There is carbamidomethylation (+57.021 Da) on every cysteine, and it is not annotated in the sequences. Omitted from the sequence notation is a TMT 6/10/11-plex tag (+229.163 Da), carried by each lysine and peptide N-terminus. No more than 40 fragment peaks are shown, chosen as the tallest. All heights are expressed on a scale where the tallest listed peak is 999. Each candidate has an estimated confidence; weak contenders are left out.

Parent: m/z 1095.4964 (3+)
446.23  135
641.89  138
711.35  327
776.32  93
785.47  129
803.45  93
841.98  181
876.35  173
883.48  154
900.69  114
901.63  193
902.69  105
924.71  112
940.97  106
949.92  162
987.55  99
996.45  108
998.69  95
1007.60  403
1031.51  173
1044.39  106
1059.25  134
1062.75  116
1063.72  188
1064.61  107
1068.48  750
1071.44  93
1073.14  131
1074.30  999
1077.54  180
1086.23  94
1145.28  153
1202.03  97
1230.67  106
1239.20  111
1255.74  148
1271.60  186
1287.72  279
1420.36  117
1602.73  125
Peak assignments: 711.35: y6; 883.48: y8 +GD; 996.45: y9 +L; 1271.60: y11 +QM(ox); 1602.73: y14 +SED; 1420.36: y26++; 446.23: b2 +TD; 987.55: b7; 641.89: b10++ +THG; 785.47: b13++ +ASE; 841.98: b14++ +I; 949.92: b16++ +SE; 1007.60: b17++ +D; 1071.44: b18++ +Q; 1145.28: b19++ +M(ox); 1202.03: b20++ +L; 1287.72: b22++ +GD; 940.97: b16-H2O++; 998.69: b17-H2O++; 1062.75: b18-H2O++
Peptide call: TDEQGLNTHGASEISEDQM(ox)LGDSQSFSR
P(correct): 90%
Modified residues: oxidation on M19 | Monoisotopic mass: 3283.4738 Da | Precursor mass error: -2.0 ppm | Bond coverage: 11 of 27 | Taxon: Homo sapiens | Precursor neutral mass: 3283.467 Da | Residues the ladder does not order: T1-D2, E3-N7, T8-G10, A11-E13, S15-E16, G21-D22, S23-R28

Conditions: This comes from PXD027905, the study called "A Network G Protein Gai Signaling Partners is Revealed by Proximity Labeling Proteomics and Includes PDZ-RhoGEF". Taxonomy: Homo sapiens. Proteins were digested with trypsin. The instrument was Orbitrap Fusion, and the fragmentation method was CID. MS2 resolution: low (0.5 m/z tolerance).